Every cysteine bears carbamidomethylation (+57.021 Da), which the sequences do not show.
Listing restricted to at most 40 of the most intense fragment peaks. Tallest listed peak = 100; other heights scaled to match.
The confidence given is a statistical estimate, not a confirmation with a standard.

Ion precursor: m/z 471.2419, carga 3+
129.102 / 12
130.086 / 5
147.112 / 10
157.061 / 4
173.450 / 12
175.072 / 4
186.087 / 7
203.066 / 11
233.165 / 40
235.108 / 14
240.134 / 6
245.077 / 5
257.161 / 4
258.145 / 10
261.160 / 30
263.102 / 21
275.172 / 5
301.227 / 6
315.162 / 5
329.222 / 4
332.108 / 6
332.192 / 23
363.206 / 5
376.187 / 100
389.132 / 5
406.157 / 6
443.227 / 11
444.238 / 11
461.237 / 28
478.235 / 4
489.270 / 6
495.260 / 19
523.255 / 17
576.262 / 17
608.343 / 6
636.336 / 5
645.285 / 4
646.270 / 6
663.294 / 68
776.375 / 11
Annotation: 376.187 b3 | 663.294 y6 | 233.165 a2 | 261.160 b2 | 461.237 y4 | 332.192 y3 | 263.102 internal-DF | 495.260 a4 | 523.255 b4 | 576.262 y5 | 235.108 internal-DF-CO | 129.102 y1-H2O | 203.066 internal-SD | 776.375 y7 | 443.227 y4-H2O | 147.112 y1 | 258.145 y2-NH3 | 186.087 internal-GQ | 332.108 internal-SDE | 646.270 y6-NH3 | 489.270 internal-IDFL | 608.343 a5 | 245.077 internal-DE | 389.132 internal-SDEG | 275.172 y2 | 636.336 b5 | 130.086 y1-NH3 | 175.072 internal-SD-CO | 257.161 y2-H2O | 645.285 y6-H2O
Proposed peptide: FIDFLISDEGQK
How sure: high
Modified residues: none
Error: +0.5 ppm
Bond coverage: 10 of 11
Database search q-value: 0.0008
Source protein: ABC transporter, solute-binding protein (HMPREF0397_0709, D5RBX4)
Protein positions: 287-298
Organism: Fusobacterium nucleatum
Measured neutral mass: 1410.704 Da
Order not shown by the fragments: F1-I2

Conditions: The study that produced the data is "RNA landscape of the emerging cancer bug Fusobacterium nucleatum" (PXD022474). Sample: Fusobacterium nucleatum subsp. nucleatum ATCC 23726. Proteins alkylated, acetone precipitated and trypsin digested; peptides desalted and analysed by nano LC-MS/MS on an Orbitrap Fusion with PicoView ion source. Experimental condition: strain: ATCC 23726. Proteins were digested with trypsin. Data were collected with HCD fragmentation on Orbitrap Fusion.